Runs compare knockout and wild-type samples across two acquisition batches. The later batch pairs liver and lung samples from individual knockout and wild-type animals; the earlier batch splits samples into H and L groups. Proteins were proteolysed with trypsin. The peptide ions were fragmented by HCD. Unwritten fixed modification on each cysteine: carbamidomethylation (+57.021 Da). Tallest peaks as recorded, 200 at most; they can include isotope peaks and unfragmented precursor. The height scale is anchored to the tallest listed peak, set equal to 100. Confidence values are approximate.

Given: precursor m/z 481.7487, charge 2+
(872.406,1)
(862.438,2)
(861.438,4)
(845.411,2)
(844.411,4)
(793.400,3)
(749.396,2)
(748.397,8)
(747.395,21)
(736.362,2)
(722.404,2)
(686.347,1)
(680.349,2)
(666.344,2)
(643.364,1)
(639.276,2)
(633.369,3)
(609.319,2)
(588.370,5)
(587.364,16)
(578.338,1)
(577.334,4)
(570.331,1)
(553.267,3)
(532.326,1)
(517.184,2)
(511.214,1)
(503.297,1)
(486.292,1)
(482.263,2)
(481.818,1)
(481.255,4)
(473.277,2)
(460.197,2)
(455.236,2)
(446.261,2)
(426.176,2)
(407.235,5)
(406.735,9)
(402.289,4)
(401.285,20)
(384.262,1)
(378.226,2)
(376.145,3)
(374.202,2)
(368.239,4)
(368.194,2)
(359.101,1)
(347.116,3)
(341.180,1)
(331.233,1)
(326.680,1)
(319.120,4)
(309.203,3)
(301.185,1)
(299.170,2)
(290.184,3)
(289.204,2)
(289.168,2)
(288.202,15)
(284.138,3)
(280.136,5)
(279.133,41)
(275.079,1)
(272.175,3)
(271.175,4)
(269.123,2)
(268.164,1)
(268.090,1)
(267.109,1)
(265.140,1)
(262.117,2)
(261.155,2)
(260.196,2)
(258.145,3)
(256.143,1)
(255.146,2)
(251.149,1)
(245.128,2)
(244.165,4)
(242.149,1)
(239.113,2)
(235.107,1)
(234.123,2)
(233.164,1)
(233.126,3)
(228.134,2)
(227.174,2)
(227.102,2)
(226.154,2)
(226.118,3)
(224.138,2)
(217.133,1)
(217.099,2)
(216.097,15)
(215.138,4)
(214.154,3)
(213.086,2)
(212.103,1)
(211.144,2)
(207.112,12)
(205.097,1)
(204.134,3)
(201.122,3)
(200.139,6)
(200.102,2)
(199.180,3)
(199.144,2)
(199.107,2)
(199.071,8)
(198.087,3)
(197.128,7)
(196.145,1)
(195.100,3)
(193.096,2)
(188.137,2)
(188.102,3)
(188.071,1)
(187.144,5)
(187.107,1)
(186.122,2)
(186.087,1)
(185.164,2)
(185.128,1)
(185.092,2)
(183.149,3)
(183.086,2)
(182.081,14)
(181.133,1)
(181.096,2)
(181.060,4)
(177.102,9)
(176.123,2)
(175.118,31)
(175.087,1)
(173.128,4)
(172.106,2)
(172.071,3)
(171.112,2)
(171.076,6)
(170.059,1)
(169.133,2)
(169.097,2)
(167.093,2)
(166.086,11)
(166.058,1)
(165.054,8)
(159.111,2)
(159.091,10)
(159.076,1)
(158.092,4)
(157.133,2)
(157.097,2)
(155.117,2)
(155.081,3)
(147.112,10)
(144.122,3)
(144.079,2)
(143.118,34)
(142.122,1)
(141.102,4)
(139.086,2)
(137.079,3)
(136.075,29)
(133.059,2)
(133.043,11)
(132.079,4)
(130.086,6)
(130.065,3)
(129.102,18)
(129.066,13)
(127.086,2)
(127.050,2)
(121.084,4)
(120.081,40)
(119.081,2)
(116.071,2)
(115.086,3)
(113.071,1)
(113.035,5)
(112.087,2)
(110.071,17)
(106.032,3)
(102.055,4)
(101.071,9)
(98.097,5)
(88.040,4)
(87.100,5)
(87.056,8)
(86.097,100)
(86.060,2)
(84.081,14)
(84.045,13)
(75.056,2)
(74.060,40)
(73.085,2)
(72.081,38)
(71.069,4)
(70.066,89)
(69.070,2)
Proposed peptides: {"TNCWLIR": 0.99}
Modified residues: only the fixed ones
Molecular formula: C42H67N13O11S
Calculated monoisotopic mass: 961.4804 Da
Precursor error: +2.6 ppm
Share of listed intensity explained: 31%
Bonds covered: 6 of 6
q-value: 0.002
Measured neutral mass: 961.483 Da
Specificity: one end was not made by the enzyme
Labelled peaks: 175.118 [y1] | 288.202 [y2] | 401.285 [y3] | 587.364 [y4] | 747.395 [y5] | 374.202 [y5++] | 861.438 [y6] | 216.097 [b2] | 158.092 [y1-NH3] | 271.175 [y2-NH3] | 384.262 [y3-NH3] | 844.411 [y6-NH3] | 198.087 [b2-H2O] | 199.071 [b2-NH3] | 359.101 [b3-NH3] | 74.060 [a1] | 188.102 [a2] | 460.197 [int CWL] | 86.097 [immonium L/I] | 87.056 [immonium N] | 112.087 [immonium R-NH3] | 133.043 [immonium C(cam)] | 159.091 [immonium W] | 87.100 [immonium L/I isotope] | 176.123 [y1 isotope] | 217.099 [b2 isotope] | 289.204 [y2 isotope] | 402.289 [y3 isotope] | 588.370 [y4 isotope] | 748.397 [y5 isotope] | 749.396 [y5 2nd isotope] | 845.411 [y6-NH3 isotope] | 862.438 [y6 isotope]